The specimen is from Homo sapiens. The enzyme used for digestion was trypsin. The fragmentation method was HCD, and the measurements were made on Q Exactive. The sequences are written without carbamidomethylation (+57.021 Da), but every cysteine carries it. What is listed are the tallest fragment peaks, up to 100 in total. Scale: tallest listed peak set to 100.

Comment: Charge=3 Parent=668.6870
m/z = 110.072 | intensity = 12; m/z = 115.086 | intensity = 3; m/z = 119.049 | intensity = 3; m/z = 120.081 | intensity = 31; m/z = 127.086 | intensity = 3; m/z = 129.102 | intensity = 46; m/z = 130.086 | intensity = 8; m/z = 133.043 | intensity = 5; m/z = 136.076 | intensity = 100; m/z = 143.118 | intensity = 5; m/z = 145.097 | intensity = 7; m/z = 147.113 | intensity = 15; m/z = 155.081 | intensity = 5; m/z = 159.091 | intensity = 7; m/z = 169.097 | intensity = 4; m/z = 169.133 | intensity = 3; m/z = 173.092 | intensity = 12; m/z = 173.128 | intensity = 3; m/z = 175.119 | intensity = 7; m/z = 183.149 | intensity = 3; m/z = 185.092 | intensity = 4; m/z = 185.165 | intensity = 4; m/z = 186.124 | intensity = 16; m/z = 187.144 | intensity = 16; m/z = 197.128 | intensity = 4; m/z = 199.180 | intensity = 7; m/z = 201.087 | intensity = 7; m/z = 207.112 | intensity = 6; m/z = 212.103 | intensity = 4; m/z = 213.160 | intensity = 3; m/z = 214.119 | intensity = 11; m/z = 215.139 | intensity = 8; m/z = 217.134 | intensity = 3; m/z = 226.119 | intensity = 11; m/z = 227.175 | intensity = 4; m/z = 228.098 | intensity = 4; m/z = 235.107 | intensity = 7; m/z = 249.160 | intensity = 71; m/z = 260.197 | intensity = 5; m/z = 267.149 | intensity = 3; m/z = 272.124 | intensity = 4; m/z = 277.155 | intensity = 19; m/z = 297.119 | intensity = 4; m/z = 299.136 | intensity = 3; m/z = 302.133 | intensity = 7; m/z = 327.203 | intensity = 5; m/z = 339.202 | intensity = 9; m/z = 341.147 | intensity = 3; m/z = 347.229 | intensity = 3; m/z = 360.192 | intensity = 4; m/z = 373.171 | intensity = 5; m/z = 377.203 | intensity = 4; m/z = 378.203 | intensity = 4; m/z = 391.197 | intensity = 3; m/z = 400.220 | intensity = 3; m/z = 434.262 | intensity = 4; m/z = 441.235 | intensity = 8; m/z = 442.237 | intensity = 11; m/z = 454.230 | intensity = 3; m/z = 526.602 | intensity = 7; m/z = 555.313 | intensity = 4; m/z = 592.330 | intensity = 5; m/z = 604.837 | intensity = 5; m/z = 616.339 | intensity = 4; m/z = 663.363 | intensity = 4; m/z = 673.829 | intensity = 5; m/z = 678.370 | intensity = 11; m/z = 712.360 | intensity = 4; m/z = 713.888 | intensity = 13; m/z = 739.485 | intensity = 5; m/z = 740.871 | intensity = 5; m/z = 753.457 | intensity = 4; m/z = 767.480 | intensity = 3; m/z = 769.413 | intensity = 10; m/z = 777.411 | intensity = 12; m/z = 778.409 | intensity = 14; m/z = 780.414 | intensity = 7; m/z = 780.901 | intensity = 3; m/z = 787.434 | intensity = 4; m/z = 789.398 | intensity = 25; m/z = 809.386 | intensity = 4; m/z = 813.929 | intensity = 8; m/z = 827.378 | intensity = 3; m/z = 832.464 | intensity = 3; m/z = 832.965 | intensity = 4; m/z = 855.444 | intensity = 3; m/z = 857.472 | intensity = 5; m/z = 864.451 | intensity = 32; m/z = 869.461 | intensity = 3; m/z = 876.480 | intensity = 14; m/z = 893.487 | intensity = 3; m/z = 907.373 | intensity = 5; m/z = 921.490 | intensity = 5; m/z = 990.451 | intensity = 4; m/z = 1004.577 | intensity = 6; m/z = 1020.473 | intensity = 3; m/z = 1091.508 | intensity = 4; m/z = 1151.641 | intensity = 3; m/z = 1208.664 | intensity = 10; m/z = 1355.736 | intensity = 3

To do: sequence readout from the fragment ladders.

The precursor ion at m/z 668.6870 carries charge 3+, so its neutral mass is 2003.039 Da.

From the C-terminus, the y series, with water plus one proton (19.018) as its origin:
y1 147.113: +128.095 = K
y2 260.197: +113.084 = L/I
y3 347.229: +87.032 = S
y4 434.262: +87.033 = S
y6 592.330: +158.068 = possibly A + S, or G + T (order not shown)
y7 663.363: +71.033 = A
y8 777.411: +114.048 = N
y9 876.480: +99.069 = V
y10 1004.577: +128.097 = K
y11 1151.641: +147.064 = F
y12 1208.664: +57.023 = G
y13 1355.736: +147.072 = F
Step from the final y ion to the whole peptide (MH+): 648.31 = a gap that this step does not resolve

b series, N-terminal end first, starting from the mass of a proton (1.007):
b2 277.155: +276.148 = possibly L/I + Y (order not shown)
b3 378.203: +101.048 = T

Joining the ladders at b 378.203 and y 1355.736: 271.11 = possibly D + R (order not shown)

Putting the steps together: [276.148]T[271.11]FGFKVNA[158.068]SSLK. This is not a full sequence. Read L as L or I.

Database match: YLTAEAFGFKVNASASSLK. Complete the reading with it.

YL weighs 276.147, for the gap of 276.148.
AEA weighs 271.117, for the gap of 271.11.
SA weighs 158.069, for the gap of 158.068.
The whole peptide comes to 2003.036 Da, against 2003.039 measured.

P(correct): 99%
Peak identities:
ion	m/z
imm Y	136.076
a2	249.160
y1-H2O	129.102
y17^2	864.451
imm F	120.081
b2	277.155
int. LT-CO	187.144
int. VN-CO	186.124
y1	147.113
y15^2	778.409
y9	876.480
y14^2	713.888
int. TA	173.092
y8	777.411
int. VN	214.119
y13^2	678.370
y12	1208.664
y1-NH3	130.086
int. LT	215.139
y16^2	813.929
int. TAE	302.133
int. TA-CO	145.097
int. AE	201.087
y10	1004.577
int. TAEA	373.171
int. TA-H2O	155.081
y12^2	604.837
y2	260.197
y6	592.330
y7	663.363
int. AEA	272.124
b3	378.203
y4	434.262
int. LT-H2O	197.128
b3-H2O	360.192
y11	1151.641
y17-H2O^2	855.444
y13	1355.736
y3	347.229